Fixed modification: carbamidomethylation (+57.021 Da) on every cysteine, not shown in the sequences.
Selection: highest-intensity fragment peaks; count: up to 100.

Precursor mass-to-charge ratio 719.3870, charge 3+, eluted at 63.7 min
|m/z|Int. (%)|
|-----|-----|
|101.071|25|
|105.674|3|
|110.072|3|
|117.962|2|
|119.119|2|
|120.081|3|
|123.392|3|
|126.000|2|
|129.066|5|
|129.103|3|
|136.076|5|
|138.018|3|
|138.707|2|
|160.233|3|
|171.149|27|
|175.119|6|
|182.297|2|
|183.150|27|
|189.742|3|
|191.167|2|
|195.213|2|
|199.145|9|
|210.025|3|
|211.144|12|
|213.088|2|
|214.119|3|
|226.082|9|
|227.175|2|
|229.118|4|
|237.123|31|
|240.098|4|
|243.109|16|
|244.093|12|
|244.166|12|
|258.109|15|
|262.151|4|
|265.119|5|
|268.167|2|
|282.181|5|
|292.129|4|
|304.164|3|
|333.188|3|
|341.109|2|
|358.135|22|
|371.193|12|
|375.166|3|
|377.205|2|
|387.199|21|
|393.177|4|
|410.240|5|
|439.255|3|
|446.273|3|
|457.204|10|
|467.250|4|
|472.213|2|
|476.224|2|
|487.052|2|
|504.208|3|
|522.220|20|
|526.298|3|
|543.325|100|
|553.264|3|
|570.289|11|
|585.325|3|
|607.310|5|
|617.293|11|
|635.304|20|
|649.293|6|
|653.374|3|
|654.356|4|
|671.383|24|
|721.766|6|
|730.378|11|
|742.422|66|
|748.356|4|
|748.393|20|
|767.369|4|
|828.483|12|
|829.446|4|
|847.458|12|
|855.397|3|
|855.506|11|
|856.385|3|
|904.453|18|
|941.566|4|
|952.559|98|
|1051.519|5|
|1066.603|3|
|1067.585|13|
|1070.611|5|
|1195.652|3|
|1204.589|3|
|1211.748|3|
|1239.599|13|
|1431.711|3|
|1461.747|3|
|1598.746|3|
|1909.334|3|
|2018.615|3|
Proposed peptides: {"TYQELLVNQN[+0.9840]PIAQPLASR": "85%", "TYQELLVNQ[+0.9840]NPIAQPLASR": "10%"}
Mods: deamidation on N10
Precursor error: +5.5 ppm
Organism: Homo sapiens
Order not shown by the fragments: T1-Y2
What each peak is for the first candidate:
Q immonium: 101.071
Y immonium: 136.076
y1: 175.119
int PI-CO: 183.150
int PI: 211.144
int N[+0.9840]P: 213.088
int VN: 214.119
int LL: 227.175
a2: 237.123
int QE-H2O: 240.098
int NQ: 243.109
int QN[+0.9840]: 244.093
int QE: 258.109
y2: 262.151
b2: 265.119
int PIA: 282.181
int YQ: 292.129
y3: 333.188
int NQN[+0.9840]: 358.135
int QEL: 371.193
b3-H2O: 375.166
b3: 393.177
int PIAQ: 410.240
y4: 446.273
int VNQN[+0.9840]: 457.204
b4-H2O: 504.208
b4: 522.220
y5-NH3: 526.298
y5: 543.325
a5: 607.310
b5-H2O: 617.293
b5: 635.304
y6-H2O: 653.374
y6-NH3: 654.356
y6: 671.383
b6-H2O: 730.378
y7: 742.422
b6: 748.393
b7-H2O: 829.446
b7: 847.458
y8: 855.506
y9: 952.559
y10: 1067.585
y11: 1195.652
b10: 1204.589

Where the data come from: The sample was obtained from Homo sapiens. Conditions of this sample: strain: U2OS; material: cells; method: Q Exactive HF; fraction: F3. For digestion, trypsin was used. Fragmentation mode: HCD.